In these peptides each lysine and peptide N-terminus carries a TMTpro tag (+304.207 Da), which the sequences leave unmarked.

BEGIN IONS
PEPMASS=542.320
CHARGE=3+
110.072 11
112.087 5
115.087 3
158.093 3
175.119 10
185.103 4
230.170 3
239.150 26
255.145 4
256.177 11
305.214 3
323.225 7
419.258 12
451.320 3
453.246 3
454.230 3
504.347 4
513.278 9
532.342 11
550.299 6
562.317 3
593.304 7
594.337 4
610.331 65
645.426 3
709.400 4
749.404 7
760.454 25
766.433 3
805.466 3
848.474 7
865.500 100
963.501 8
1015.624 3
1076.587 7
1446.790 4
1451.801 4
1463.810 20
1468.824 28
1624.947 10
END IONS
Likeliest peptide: NILDVRPPSGPR
Match probability: 0.99
PTMs: only the fixed ones
Elemental formula: C65[13C]7H122N20[15N]2O20
Calculated monoisotopic mass: 1623.9381 Da
Cleavages seen: 8 of 11
Protein match: Coronin-6 (CORO6, Q6QEF8)
Protein positions: 409-420
Protein's organism: Homo sapiens
Observed mass: 1623.938 Da
Residues whose order the peaks leave open: P8-P11
Annotation: 112.087 immonium R-17, 158.093 y1-17, 175.119 y1, 255.145 y2-17, 256.177 internal VR, 305.214 tag ion, 419.258 b1, 504.347 a2, 513.278 y5, 532.342 b2, 593.304 y6-17, 610.331 y6, 645.426 b3, 749.404 y7-17, 760.454 b4, 766.433 y7, 848.474 y8-17, 865.500 y8, 963.501 y9-17, 1015.624 b6, 1076.587 y10-17, 1624.947 p

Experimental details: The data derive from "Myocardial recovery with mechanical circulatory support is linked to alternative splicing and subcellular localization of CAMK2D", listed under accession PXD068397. The sample material stems from Homo sapiens. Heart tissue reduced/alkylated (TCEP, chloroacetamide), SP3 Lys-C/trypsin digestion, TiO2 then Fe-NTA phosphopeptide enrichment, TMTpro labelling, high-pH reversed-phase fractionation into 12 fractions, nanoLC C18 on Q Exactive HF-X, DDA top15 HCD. Proteolysis: trypsin. Data acquired on Q Exactive HF-X. Fragment peaks have been charge-reduced to 1+ wherever their charge could be determined.